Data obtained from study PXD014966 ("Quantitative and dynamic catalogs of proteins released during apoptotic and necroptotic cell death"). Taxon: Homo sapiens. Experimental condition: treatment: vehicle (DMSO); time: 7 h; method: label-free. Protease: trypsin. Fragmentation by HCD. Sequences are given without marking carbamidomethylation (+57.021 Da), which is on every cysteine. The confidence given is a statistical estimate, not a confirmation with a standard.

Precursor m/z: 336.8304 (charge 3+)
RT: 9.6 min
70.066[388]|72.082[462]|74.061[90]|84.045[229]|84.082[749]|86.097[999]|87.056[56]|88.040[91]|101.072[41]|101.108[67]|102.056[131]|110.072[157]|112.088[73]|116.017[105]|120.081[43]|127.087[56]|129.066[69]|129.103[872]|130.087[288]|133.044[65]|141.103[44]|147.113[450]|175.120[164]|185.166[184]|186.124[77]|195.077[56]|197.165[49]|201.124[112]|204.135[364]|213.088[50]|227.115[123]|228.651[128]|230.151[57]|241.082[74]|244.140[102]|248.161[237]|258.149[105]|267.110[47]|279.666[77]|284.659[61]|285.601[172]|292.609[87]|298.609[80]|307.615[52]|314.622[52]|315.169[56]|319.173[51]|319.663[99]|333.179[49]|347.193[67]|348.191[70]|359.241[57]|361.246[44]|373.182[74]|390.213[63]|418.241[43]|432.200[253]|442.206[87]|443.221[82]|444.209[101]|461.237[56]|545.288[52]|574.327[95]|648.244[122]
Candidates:
1. SRECDITK | secure
PTMs: only the fixed ones; Share of listed intensity explained: 51%; Backbone bonds with an ion: 6 of 7; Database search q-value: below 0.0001; Source protein: Peptidyl-prolyl cis-trans isomerase G (PPIG, Q13427); Taxon: Homo sapiens; Observed mass: 1007.469 Da
Labelled peaks: y1++ 74.061, imm E-H2O 84.045, imm K-NH3 84.082, imm L/I 86.097, imm D 88.040, imm K 101.108, imm E 102.056, imm R-NH3 112.088, y1-H2O 129.103, y1-NH3 130.087, imm C(cam) 133.044, y1 147.113, b2-NH3 227.115, y2-H2O 230.151, b2 244.140, y2 248.161, b4++ 267.110, y3 361.246, b3 373.182, b5 648.244